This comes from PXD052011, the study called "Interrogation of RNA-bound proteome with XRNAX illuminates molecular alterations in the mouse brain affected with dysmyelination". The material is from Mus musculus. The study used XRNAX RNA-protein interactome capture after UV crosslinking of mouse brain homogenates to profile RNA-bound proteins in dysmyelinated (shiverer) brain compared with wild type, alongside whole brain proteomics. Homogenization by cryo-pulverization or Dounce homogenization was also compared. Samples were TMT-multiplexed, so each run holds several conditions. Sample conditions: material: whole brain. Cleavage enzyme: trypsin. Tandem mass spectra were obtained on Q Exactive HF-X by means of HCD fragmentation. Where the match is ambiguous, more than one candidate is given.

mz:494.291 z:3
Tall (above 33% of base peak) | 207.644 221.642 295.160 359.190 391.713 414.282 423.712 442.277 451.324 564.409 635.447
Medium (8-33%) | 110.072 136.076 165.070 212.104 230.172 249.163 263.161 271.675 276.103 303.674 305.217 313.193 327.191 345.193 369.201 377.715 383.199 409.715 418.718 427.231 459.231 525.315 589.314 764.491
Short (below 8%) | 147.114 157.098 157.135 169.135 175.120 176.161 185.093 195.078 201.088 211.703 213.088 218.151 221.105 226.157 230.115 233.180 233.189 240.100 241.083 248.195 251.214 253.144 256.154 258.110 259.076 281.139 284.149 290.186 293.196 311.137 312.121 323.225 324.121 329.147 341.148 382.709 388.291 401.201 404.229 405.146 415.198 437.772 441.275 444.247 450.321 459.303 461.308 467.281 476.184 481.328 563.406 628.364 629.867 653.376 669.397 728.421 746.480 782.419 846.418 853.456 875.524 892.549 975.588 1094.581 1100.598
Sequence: (+304.21)-HM(+15.99)QEALK(+304.21) (0.99)
Modifications: a TMTpro tag on the N-terminus, oxidation on M2 and a TMTpro tag on K7
Formula: C52[13C]14H111N13[15N]4O18S
Cleavages seen: 6 of 6
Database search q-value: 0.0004
From protein: Microtubule-associated protein 1A (Map1a, Q9QYR6)
Protein positions: 683-689
Taxon: Mus musculus
Observed mass: 1479.851 Da
Order not fixed by the main ion series: none
Peak identities:
ion	m/z
imm. H	110.072
int EA	201.088
b1++	221.642
int QE-CO	230.115
int QE-H2O	240.100
int QE	258.110
int M(+15.99)Q	276.103
b2++	295.160
intact tag	305.217
int QEA-H2O	311.137
int QEA	329.147
b3++	359.190
int M(+15.99)QE	405.146
a1	414.282
b4-NH3++	415.198
b4++	423.712
y5-H2O++	437.772
b1	442.277
y1	451.324
b5++	459.231
int M(+15.99)QEA	476.184
b2-CH4SO	525.315
y2	564.409
b2	589.314
y3	635.447
b3-CH4SO	653.376
y4-H2O	746.480
y4	764.491
b4-CH4SO	782.419
b4	846.418
b5-CH4SO	853.456
y5-NH3	875.524
y5	892.549
y6-CH4SO	975.588